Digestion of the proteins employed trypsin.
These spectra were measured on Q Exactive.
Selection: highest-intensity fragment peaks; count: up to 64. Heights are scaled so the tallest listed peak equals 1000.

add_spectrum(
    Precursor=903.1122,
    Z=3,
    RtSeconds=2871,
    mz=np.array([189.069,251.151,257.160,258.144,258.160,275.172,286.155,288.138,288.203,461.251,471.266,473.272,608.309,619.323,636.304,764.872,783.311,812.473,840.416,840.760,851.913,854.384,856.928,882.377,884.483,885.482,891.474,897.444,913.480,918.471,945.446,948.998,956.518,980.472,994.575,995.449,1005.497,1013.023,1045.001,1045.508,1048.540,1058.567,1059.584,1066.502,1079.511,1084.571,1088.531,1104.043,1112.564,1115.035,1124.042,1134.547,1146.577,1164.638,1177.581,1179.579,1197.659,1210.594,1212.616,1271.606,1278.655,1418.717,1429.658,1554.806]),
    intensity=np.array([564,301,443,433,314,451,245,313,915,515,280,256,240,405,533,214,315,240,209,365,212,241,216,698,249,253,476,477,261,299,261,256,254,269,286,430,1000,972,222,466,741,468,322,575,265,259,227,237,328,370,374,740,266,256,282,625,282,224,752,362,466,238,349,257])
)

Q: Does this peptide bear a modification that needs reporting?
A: None.

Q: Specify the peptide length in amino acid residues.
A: Residues: 25.

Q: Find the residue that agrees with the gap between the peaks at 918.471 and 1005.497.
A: Peak-to-peak difference 87.026; matches serine (S), residue mass 87.032.

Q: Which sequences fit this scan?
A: GMVENDHVIALVGTHESGLESAWQK
Conf.: 99%

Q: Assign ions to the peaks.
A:
  1005.497 y9
  1134.547 y10
  882.377 b8
  1179.579 b11
  1066.502 b10
  189.069 b2
  636.304 y11^2
  461.251 y3
  897.444 prec-17^3
  1045.508 b20^2 13C
  1278.655 b12
  275.172 y2
  257.160 y2-18
  258.144 y2-17
  995.449 b9
  619.323 y5
  1124.042 b22^2
  1115.035 b22-18^2
  1271.606 y11
  1429.658 y13
  783.311 b7
  288.138 b3
  918.471 y8
  980.472 b19^2
  1079.511 b21-18^2
  913.480 y17^2
  854.384 a8
  1418.717 b14-18
  1088.531 b21^2
  1210.594 y22^2
  1045.001 b20^2
  856.928 y16^2
  764.872 y14^2
  851.913 b16^2

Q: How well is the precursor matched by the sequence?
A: The computed m/z is 903.1097; the error is therefore +2.8 ppm.

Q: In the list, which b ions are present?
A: b2, b3, b7, b8, b9, b10, b11, b12, b16, b19, b20, b21 and b22.

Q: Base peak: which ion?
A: mz=1005.497; ion=y9; description=the last 9 residues (SGLESAWQK), charge 1+

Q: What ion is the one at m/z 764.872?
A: The m/z 764.872 peak is y14^2, meaning the last 14 residues (VGTHESGLESAWQK), charge 2+.